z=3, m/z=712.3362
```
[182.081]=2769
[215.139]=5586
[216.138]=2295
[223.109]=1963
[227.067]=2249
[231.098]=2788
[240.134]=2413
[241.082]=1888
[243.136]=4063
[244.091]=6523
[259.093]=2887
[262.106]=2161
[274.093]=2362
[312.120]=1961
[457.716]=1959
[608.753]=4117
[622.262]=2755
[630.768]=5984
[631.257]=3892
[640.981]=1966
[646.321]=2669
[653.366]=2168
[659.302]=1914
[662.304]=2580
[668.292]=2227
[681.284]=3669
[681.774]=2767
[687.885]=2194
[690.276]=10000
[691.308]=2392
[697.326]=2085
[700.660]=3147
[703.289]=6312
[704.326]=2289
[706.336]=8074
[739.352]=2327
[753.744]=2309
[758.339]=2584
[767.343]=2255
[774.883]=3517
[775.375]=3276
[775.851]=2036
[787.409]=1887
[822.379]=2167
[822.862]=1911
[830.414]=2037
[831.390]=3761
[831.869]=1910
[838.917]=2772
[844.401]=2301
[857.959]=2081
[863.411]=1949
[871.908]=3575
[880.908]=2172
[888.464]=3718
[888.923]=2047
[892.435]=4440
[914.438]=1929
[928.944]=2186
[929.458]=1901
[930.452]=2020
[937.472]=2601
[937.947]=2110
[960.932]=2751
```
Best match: EEAEKAADESERGMKVIEN
Posterior probability: 0.99
Modifications: none
Calculated mass: 2133.9848 Da
Precursor mass error: +0.9 ppm
Bonds covered: 9 of 18
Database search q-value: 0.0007
Neutral mass: 2133.987 Da
Order taken from the database: A3-E4, A7-D8, E9-M14, E18-N19
Fragment assignments: 231.10 -> a2 | 241.08 -> b2-H2O | 244.09 -> y2-H2O | 259.09 -> b2 | 262.11 -> y2 | 312.12 -> b3-H2O | 646.32 -> y11^2 | 706.34 -> precursor-H2O^3 | 739.35 -> y13^2 | 767.34 -> b14^2 | 774.88 -> y14^2 | 822.38 -> b15-H2O^2 | 822.86 -> b15-NH3^2 | 830.41 -> y15-NH3^2 | 831.39 -> b15^2 | 838.92 -> y15^2 | 871.91 -> b16-H2O^2 | 880.91 -> b16^2 | 928.94 -> b17-NH3^2 | 930.45 -> y17-NH3^2

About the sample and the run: The analysed material came from Homo sapiens. Sample conditions: material: blood serum; clinical group: healthy; extract: endogenous peptides (below 10 kDa ultrafiltrate, C18 desalted). Measurement was carried out with no protease digestion. The data come from Q Exactive HF.